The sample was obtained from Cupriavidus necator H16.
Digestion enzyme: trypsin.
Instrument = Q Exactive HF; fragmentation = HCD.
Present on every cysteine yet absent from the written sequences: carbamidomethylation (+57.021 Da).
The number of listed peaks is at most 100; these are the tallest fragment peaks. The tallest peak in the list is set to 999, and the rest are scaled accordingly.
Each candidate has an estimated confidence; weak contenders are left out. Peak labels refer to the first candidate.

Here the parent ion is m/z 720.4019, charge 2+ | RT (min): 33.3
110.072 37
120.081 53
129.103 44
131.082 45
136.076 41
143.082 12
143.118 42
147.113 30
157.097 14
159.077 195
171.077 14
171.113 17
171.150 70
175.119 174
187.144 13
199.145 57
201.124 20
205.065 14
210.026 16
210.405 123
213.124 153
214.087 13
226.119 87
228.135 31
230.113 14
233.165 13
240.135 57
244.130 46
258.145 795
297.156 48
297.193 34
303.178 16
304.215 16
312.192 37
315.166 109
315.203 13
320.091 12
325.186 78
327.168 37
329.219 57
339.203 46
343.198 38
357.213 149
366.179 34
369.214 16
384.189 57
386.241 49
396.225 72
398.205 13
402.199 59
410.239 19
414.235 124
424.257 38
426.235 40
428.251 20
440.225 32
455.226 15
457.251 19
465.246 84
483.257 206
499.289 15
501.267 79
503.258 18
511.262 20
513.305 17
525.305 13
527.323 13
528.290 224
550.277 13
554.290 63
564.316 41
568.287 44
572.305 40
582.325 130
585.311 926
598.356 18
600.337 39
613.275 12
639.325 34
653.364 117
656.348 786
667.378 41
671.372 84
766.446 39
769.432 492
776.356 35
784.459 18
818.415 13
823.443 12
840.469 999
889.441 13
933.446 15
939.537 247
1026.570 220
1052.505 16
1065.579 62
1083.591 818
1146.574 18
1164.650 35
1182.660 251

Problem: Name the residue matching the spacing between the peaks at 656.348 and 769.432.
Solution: The interval measures 113.084 and matches leucine or isoleucine (L/I), residue mass 113.084.

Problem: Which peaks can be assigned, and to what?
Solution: 129.103 (internal-VG-28), 131.082 (a2), 143.118 (internal-AV-28), 157.097 (internal-VG), 159.077 (b2), 171.113 (internal-AV), 171.150 (internal-VV-28), 175.119 (y1), 199.145 (internal-VV), 226.119 (internal-PQ), 240.135 (b3-18), 244.130 (internal-VGS), 258.145 (b3), 303.178 (y2), 315.166 (internal-GSVA), 329.219 (a4), 339.203 (b4-18), 343.198 (internal-VVGS), 357.213 (b4), 386.241 (a5), 396.225 (b5-18), 414.235 (b5), 483.257 (b6-18), 501.267 (b6), 511.262 (y4-17), 528.290 (y4), 568.287 (y5-17), 582.325 (b7-18), 585.311 (y5), 600.337 (b7), 639.325 (y6-17), 653.364 (b8-18), 656.348 (y6), 671.372 (b8), 766.446 (b9-18), 769.432 (y7), 784.459 (b9), 823.443 (y8-17), 840.469 (y8), 939.537 (y9), 1026.570 (y10), 1065.579 (y11-18), 1083.591 (y11), 1164.650 (y12-18), 1182.660 (y12)

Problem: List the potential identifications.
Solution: SAVVGSVAIAGPQQR (99%)

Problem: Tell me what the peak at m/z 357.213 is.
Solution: The peak at m/z 357.213 comes from b4, that is, the first 4 residues (SAVV), charge 1+.